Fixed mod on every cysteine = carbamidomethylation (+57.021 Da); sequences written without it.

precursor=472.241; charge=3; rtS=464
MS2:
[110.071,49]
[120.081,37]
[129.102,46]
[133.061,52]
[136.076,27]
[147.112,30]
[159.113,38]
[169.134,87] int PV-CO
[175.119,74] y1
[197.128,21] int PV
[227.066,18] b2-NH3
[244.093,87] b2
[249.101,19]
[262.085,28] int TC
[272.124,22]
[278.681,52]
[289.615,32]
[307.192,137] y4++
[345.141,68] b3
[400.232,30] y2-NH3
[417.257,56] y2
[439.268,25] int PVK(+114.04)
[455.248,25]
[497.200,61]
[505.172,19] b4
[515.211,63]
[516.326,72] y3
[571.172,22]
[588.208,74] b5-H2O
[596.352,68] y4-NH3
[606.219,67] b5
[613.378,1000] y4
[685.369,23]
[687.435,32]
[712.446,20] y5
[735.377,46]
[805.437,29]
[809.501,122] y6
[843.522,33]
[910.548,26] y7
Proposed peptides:
* DQTCTPVPVK(+114.04)R: 0.99
Modifications: a diglycine remnant of ubiquitin on K10 | Elemental formula: C58H99N19O20S | Share of listed intensity explained: 74% | Taxon: Mus musculus | Neutral mass: 1413.701 Da | Order not fixed by the main ion series: D1-Q2

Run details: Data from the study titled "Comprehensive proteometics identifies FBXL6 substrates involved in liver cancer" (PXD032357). Species of origin: Mus musculus. Conditions of this sample: material: liver tissue; health: hepatocellular carcinoma. Digestion: trypsin. MS instrument: Orbitrap Fusion | fragmentation: HCD.